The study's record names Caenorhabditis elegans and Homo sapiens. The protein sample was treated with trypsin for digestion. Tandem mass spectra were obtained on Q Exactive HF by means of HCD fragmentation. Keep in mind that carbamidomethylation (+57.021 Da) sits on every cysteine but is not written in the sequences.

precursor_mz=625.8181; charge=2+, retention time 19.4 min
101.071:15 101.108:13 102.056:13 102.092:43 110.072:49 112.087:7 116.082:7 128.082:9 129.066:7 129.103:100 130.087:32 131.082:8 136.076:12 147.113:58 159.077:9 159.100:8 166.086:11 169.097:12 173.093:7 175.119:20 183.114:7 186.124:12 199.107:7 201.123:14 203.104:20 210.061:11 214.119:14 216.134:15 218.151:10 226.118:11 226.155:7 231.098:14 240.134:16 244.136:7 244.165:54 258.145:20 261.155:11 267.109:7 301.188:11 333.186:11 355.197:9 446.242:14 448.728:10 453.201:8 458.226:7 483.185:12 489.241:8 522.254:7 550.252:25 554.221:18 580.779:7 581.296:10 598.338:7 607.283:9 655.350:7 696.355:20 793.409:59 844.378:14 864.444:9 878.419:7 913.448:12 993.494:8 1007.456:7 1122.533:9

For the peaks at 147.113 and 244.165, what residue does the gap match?
Observed 97.052, residue mass 97.053, matched to proline (P).

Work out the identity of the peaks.
129.103 is y1-H2O; 793.409 is y7; 147.113 is y1; 244.165 is y2; 130.087 is y1-NH3; 550.252 is internal PPPEE; 696.355 is y6; 258.145 is b2; 240.134 is b2-H2O; 102.056 is immonium E; 101.108 is a1; 581.296 is y5-H2O; 864.444 is y8; 355.197 is y3-H2O; 1122.533 is y10; 453.201 is internal PPEE; 993.494 is y9; 1007.456 is b9; 878.419 is b8; 226.155 is y2-H2O; 458.226 is b4

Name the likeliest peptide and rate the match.
1. KEEAPPPEEPK [0.99]

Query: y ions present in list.
y1, y2, y6, y7, y8, y9 and y10.